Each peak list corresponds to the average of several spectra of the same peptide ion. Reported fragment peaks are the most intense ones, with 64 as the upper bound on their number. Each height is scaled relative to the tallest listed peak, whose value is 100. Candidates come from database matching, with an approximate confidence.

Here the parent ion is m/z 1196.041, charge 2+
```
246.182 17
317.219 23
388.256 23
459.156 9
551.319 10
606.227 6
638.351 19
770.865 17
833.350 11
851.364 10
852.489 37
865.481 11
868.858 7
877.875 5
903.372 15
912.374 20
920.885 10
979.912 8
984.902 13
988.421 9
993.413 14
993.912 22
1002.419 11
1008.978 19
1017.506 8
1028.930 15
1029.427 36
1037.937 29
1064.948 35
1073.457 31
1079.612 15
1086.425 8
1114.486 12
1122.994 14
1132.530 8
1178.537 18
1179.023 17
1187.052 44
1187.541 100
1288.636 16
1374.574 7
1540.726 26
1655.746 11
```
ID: QMDTFIDHDRDMTFSYAAVK
How sure: 99%
PTMs: none
Explained intensity: 63%
From protein: Ribonucleoside-diphosphate reductase 1 subunit alpha (nrdA, P00452)
Residues: 130-149
Fragment annotation:
246.182 y2
317.219 y3
388.256 y4
551.319 y5
638.351 y6
1017.506 y9
1132.530 y10
1288.636 y11
1540.726 y13
770.865 y13++
1655.746 y14
1008.978 y17++
851.364 b7
988.421 b8
1374.574 b11
920.885 b15++
1002.419 b16++
1037.937 b17++
1073.457 b18++
1122.994 b19++
459.156 b4-NH3
606.227 b5-NH3
833.350 b7-H2O
1086.425 b9-NH3
868.858 b14-NH3++
912.374 b15-NH3++
993.413 b16-H2O++
993.912 b16-NH3++
1028.930 b17-H2O++
1029.427 b17-NH3++
1064.948 b18-NH3++

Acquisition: The biological source of the sample is Escherichia coli. The technique used to fragment the peptides was HCD.